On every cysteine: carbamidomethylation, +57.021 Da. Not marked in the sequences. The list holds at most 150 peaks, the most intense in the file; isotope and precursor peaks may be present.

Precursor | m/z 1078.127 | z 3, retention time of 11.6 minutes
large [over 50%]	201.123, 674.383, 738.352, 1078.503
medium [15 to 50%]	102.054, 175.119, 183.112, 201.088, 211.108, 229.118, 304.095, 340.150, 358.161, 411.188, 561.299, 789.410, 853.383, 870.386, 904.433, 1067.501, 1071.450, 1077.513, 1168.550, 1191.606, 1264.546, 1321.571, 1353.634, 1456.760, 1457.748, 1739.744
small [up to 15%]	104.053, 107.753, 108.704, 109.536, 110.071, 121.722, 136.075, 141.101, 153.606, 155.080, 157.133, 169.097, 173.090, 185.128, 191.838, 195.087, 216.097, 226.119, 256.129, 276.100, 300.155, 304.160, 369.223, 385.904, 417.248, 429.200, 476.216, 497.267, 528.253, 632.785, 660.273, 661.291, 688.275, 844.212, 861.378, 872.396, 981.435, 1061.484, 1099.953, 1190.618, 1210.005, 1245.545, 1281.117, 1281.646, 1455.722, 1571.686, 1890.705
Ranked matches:
1. EVEALDSAGYGHICGCCGQTYDDLGSLER: 99%
PTMs: only the fixed ones; Chemical formula: C132H202N38O51S3; Calculated mass: 3231.3543 Da; Bonds covered: 14 of 28; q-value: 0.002; Precursor neutral mass: 3231.359 Da; Order not shown by the fragments: E1-V2, L5-G9, Y10-C17, G18-Q19, G25-S26
Fragment assignments: 175.119 [y_1], 304.160 [y_2], 417.248 [y_3], 561.299 [y_5], 674.383 [y_6], 789.410 [y_7], 904.433 [y_8], 1067.501 [y_9], 1168.550 [y_10], 1353.634 [y_12], 229.118 [b_2], 358.161 [b_3], 429.200 [b_4], 872.396 [b_9], 211.108 [b_2-18], 340.150 [b_3-18], 411.188 [b_4-18], 102.054 [a_1], 201.123 [a_2], 157.133 [int. AL-28], 173.090 [int. EA-28], 185.128 [int. AL], 195.087 [int. GH], 201.088 [int. EA], 216.097 [int. SAG], 300.155 [int. VEA], 110.071 [imm. H], 136.075 [imm. Y]

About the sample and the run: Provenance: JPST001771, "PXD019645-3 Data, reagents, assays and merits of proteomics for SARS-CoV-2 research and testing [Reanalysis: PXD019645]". The sample: material: cells. Protease: trypsin. Source instrument: Orbitrap Fusion Lumos.